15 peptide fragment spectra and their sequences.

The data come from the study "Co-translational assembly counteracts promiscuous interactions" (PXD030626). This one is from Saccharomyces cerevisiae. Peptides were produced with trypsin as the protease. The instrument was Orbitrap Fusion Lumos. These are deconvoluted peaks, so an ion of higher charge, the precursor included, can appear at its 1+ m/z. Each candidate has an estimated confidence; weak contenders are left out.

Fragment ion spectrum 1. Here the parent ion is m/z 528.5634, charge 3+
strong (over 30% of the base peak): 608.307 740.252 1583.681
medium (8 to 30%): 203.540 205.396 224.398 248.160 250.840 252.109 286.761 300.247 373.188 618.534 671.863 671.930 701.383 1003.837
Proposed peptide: HNEEDDVHTQMTK, probability 90%
PTMs: none
Elemental formula: C63H98N20O26S
Monoisotopic mass: 1582.6682 Da
Error: +0.1 ppm
Peaks accounted for:
mz,ion
248.16,y2
252.11,b2
373.19,y6^2
608.31,y5
740.25,b6
1583.68,precursor

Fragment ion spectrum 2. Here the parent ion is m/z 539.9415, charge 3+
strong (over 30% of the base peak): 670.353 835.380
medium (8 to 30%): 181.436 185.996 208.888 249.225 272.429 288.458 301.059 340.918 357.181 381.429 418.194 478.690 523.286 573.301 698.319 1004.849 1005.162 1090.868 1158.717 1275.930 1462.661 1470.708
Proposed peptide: NQSRPDHLPPSQGGK, probability 90%
PTMs: none
Elemental formula: C67H108N24O23
Monoisotopic mass: 1616.8019 Da
Error: +0.5 ppm
Peaks accounted for:
mz,ion
418.19,b7^2
573.30,y6
670.35,y7
698.32,b6
835.38,b7

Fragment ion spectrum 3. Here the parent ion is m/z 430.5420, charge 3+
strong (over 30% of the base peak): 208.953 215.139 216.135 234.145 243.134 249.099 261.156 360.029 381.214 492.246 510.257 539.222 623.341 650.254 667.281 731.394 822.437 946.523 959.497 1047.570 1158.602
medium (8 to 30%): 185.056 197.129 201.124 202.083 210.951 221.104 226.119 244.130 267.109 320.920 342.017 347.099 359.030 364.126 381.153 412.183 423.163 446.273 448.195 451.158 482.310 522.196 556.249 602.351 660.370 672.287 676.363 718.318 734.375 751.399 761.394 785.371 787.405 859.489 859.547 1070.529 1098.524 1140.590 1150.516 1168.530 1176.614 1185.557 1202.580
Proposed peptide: SNEHAQLEFSK, probability 99%
PTMs: none
Elemental formula: C55H84N16O20
Monoisotopic mass: 1288.6048 Da
Error: -0.5 ppm
Peaks accounted for:
mz,ion
185.06,b2-NH3
202.08,b2
215.14,int. LE-CO
216.14,y2-H2O
234.15,y2
243.13,int. LE
249.10,int. EH-H2O
267.11,int. EH
381.15,int. NEH
381.21,y3
451.16,b4-NH3
492.25,y4-H2O
510.26,y4
522.20,b5-NH3
539.22,b5
623.34,y5
650.25,b6-NH3
667.28,b6
734.38,y6-NH3
751.40,y6
822.44,y7
959.50,y8
1070.53,y9-H2O
1185.56,y10-NH3
1202.58,y10

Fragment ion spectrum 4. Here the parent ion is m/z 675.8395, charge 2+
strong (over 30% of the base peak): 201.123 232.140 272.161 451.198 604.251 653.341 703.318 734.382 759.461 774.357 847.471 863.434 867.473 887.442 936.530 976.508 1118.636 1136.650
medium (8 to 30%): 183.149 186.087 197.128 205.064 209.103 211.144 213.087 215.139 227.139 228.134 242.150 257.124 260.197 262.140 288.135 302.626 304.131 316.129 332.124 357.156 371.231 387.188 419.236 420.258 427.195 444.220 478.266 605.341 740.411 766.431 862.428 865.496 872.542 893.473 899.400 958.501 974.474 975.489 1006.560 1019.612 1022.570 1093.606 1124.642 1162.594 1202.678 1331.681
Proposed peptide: STWELEFSVPR, probability 90%
PTMs: none
Elemental formula: C62H91N15O19
Monoisotopic mass: 1349.6616 Da
Error: +2.1 ppm
Peaks accounted for:
mz,ion
357.16,b3-H2O
605.34,y5
734.38,y6
847.47,y7
958.50,y8-H2O
976.51,y8
1162.59,y9

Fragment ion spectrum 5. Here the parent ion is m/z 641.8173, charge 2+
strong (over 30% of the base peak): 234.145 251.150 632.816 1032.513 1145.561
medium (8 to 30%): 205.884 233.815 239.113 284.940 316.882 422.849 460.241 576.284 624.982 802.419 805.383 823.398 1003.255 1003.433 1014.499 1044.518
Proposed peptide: HTEVVQEPESK, probability 90%
PTMs: none
Elemental formula: C54H87N15O21
Monoisotopic mass: 1281.6201 Da
Error: -0.0 ppm
Peaks accounted for:
mz,ion
234.15,y2
239.11,b2
460.24,y4
632.82,precursor-H2O^2
805.38,b7-H2O
823.40,b7
1044.52,y9
1145.56,y10

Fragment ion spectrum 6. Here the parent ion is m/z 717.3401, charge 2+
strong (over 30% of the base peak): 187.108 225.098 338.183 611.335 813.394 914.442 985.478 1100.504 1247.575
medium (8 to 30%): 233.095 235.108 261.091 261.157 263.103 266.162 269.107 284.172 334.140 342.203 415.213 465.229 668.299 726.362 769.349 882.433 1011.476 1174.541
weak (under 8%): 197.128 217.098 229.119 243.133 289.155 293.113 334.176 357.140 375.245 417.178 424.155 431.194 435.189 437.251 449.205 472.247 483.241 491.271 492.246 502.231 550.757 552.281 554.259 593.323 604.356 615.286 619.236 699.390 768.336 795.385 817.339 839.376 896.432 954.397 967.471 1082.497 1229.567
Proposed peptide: SVFDATSDPVMHK, probability 99%
PTMs: none
Elemental formula: C62H96N16O21S
Monoisotopic mass: 1432.6657 Da
Error: -0.0 ppm
Peaks accounted for:
mz,ion
187.11,b2
197.13,int. PV
235.11,int. FD-CO
263.10,int. FD
266.16,y2-H2O
269.11,int. MH
284.17,y2
334.14,int. FDA
334.18,b3
415.21,y3
431.19,b4-H2O
435.19,int. FDAT
449.21,b4
465.23,int. PVMH
502.23,b5-H2O
550.76,y10^2
611.34,y5
615.29,y11-H2O^2
726.36,y6
795.39,y7-H2O
813.39,y7
896.43,y8-H2O
914.44,y8
967.47,y9-H2O
985.48,y9
1082.50,y10-H2O
1100.50,y10
1229.57,y11-H2O
1247.58,y11

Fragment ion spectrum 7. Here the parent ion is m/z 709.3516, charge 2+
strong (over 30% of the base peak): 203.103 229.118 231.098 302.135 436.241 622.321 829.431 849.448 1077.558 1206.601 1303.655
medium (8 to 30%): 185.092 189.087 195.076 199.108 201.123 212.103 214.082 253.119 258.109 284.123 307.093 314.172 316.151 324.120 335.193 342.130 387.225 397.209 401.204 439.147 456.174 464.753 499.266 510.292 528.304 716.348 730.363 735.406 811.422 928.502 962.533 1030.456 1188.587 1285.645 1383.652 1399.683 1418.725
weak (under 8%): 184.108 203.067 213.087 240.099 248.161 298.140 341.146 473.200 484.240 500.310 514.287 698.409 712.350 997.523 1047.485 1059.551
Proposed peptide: NPEDLNIWTSTK, probability 99%
PTMs: none
Elemental formula: C62H96N16O22
Monoisotopic mass: 1416.6885 Da
Error: +0.1 ppm
Peaks accounted for:
mz,ion
184.11,a2
195.08,b2-NH3
212.10,b2
248.16,y2
324.12,b3-NH3
335.19,y3
341.15,b3
342.13,int. PED
436.24,y4
439.15,b4-NH3
456.17,b4
622.32,y5
735.41,y6
849.45,y7
962.53,y8
1059.55,y9-H2O
1077.56,y9
1188.59,y10-H2O
1206.60,y10
1285.65,y11-H2O
1303.66,y11

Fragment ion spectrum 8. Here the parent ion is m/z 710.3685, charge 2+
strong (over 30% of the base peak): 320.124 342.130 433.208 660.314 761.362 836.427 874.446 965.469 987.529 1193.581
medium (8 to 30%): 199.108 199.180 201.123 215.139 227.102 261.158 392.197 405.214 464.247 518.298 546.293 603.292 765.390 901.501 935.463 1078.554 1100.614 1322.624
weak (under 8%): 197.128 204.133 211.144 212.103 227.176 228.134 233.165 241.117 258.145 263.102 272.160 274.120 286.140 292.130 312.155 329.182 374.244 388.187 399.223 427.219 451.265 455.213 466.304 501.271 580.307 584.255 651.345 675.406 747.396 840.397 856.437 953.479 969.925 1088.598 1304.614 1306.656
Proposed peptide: GDFLIITGPNMGGK, probability 99%
PTMs: none
Elemental formula: C63H102N16O19S
Monoisotopic mass: 1418.7228 Da
Error: -0.2 ppm
Peaks accounted for:
mz,ion
197.13,int. IT-H2O
199.18,int. LI-CO
204.13,y2
212.10,int. PN
215.14,int. IT
227.18,int. LI
261.16,y3
263.10,int. DF
272.16,int. ITG
292.13,a3
320.12,b3
374.24,int. FLI
392.20,y4
405.21,a4
433.21,b4
518.30,a5
546.29,b5
603.29,y6
660.31,y7
761.36,y8
856.44,y9-H2O
874.45,y9
987.53,y10
1100.61,y11

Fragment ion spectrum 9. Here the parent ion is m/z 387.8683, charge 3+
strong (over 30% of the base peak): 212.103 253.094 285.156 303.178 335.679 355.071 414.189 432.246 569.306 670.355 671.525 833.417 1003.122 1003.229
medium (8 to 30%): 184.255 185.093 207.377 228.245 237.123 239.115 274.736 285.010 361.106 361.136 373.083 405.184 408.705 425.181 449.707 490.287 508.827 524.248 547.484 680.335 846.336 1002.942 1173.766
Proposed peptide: QTVYTHDAVK, probability 90%
PTMs: none
Elemental formula: C51H80N14O17
Monoisotopic mass: 1160.5826 Da
Error: +0.4 ppm
Peaks accounted for:
mz,ion
212.10,b2-H2O
285.16,y5^2
335.68,y6^2
414.19,b7-H2O^2
425.18,int. THDA
432.25,y4
449.71,b8-H2O^2
569.31,y5
670.36,y6
833.42,y7

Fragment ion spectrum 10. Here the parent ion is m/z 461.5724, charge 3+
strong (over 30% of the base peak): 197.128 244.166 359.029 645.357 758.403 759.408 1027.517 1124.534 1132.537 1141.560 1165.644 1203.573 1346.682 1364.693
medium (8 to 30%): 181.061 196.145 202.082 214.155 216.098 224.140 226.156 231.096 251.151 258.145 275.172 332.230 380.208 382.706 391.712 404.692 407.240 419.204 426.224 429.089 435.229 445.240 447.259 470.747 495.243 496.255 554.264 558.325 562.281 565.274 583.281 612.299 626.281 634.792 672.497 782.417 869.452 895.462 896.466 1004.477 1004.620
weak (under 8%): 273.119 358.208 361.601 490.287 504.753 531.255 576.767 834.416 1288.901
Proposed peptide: QINSASHSLSNPK, probability 99%
PTMs: none
Elemental formula: C57H95N19O21
Monoisotopic mass: 1381.6950 Da
Error: +0.3 ppm
Peaks accounted for:
mz,ion
214.16,a2
224.14,b2-H2O
226.16,y2-H2O
244.17,y2
273.12,int. NSA
358.21,y3
382.71,y7-H2O^2
391.71,y7^2
426.22,y8-H2O^2
435.23,y8^2
445.24,y4
470.75,y9^2
496.26,b5-H2O
558.33,y5
562.28,y11-H2O^2
583.28,b6-H2O
645.36,y6
782.42,y7
869.45,y8
1027.52,y10
1124.53,y11-NH3
1141.56,y11

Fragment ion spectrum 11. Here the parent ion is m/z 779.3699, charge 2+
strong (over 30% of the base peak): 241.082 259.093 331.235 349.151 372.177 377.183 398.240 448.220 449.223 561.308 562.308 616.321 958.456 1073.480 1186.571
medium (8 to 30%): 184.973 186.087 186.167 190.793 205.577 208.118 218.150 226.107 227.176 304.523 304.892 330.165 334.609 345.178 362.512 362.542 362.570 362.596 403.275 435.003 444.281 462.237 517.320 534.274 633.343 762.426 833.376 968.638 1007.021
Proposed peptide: [Acetyl]-SELLDSFETEFAK, probability 90%
PTMs: acetylation on the N-terminus
Elemental formula: C70H104N14O26
Monoisotopic mass: 1556.7246 Da
Error: +0.4 ppm
Peaks accounted for:
mz,ion
218.15,y2
241.08,b2-H2O
259.09,b2
372.18,b3
958.46,y8
1073.48,y9
1186.57,y10

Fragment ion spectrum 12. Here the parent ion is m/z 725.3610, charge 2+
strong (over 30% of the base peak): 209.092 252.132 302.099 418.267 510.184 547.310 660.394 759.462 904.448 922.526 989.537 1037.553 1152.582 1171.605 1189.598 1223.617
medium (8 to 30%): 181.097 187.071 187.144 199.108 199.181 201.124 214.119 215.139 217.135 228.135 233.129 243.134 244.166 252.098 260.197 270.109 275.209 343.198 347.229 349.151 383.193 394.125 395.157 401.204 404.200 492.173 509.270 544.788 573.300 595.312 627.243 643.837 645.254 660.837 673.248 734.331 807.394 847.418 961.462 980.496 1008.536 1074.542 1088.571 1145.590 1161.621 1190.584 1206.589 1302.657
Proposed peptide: EPADDYVLEASIK, probability 99%
PTMs: none
Elemental formula: C64H100N14O24
Monoisotopic mass: 1448.7035 Da
Error: +2.7 ppm
Peaks accounted for:
mz,ion
187.07,int. AD
199.11,a2
201.12,int. SI
209.09,b2-H2O
215.14,int. LE-CO
243.13,int. LE
260.20,y2
302.10,int. ADD
347.23,y3
394.13,int. DDY
395.16,b4-H2O
401.20,int. LEAS
418.27,y4
510.18,b5-H2O
547.31,y5
660.39,y6
660.84,y12^2
673.25,b6-H2O
759.46,y7
922.53,y8
1037.55,y9
1152.58,y10
1206.59,y11-NH3
1223.62,y11
1302.66,y12-H2O

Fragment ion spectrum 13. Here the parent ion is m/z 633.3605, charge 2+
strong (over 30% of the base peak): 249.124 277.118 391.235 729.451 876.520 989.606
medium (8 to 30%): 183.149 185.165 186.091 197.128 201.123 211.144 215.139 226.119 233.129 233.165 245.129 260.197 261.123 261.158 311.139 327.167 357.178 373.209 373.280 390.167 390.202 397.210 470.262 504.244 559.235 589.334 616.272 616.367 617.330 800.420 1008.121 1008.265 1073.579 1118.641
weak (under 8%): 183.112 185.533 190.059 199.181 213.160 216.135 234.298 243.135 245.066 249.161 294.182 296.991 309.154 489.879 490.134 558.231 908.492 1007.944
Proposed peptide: FELFINELLK, probability 99%
PTMs: none
Elemental formula: C62H96N12O16
Monoisotopic mass: 1264.7067 Da
Error: -0.2 ppm
Peaks accounted for:
mz,ion
215.14,int. EL-CO
233.17,int. LF-CO
243.14,int. EL
249.12,a2
260.20,y2
261.16,int. LF
277.12,b2
357.18,int. INE
373.28,y3
390.20,b3
470.26,int. INEL
504.24,int. FINE
616.37,y5
729.45,y6
876.52,y7
989.61,y8
1118.64,y9

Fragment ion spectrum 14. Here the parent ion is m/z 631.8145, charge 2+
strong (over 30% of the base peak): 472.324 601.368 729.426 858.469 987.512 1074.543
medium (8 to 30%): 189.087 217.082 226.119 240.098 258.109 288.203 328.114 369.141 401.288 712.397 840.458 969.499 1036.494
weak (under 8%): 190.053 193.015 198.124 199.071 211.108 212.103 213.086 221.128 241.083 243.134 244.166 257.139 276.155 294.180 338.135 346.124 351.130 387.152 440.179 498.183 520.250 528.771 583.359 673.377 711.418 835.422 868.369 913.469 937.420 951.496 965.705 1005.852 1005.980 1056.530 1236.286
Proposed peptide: STSEEQEALLR, probability 99%
PTMs: none
Elemental formula: C51H87N15O22
Monoisotopic mass: 1261.6150 Da
Error: -0.4 ppm
Peaks accounted for:
mz,ion
189.09,b2
199.07,int. SE-H2O
217.08,int. SE
258.11,b3-H2O
288.20,y2
328.11,int. SEE-H2O
346.12,int. SEE
387.15,b4-H2O
401.29,y3
472.32,y4
528.77,y9-H2O^2
583.36,y5-H2O
601.37,y5
711.42,y6-H2O
712.40,y6-NH3
729.43,y6
840.46,y7-H2O
858.47,y7
969.50,y8-H2O
987.51,y8
1056.53,y9-H2O
1074.54,y9

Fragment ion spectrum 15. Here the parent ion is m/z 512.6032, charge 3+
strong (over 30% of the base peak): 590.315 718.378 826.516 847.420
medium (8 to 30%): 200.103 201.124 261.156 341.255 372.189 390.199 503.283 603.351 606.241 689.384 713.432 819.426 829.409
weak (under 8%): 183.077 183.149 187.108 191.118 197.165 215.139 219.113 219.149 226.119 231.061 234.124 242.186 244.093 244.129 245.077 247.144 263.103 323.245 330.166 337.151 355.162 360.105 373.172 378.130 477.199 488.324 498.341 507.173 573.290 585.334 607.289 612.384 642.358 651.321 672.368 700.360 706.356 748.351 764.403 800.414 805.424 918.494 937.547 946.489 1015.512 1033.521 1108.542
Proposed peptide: KIVFDDEVSIENK, probability 99%
PTMs: none
Elemental formula: C68H110N16O24
Monoisotopic mass: 1534.7879 Da
Error: -0.1 ppm
Peaks accounted for:
mz,ion
187.11,int. VS
201.12,int. SI
219.15,int. VF-CO
231.06,int. DD
242.19,b2
244.09,int. EN
244.13,y2-NH3
245.08,int. DE
247.14,int. VF
261.16,y2
263.10,int. FD
323.25,b3-H2O
330.17,int. SIE
341.26,b3
360.11,int. DDE
372.19,y3-H2O
373.17,y3-NH3
378.13,int. FDD
390.20,y3
477.20,int. VFDD
488.32,b4
503.28,y4
507.17,int. FDDE
573.29,y5-NH3
585.33,b5-H2O
590.32,y5
603.35,b5
689.38,y6
700.36,b6-H2O
718.38,b6
800.41,y7-H2O
819.43,a7
829.41,b7-H2O
847.42,b7
918.49,a8
946.49,b8
1015.51,b9-H2O
1033.52,b9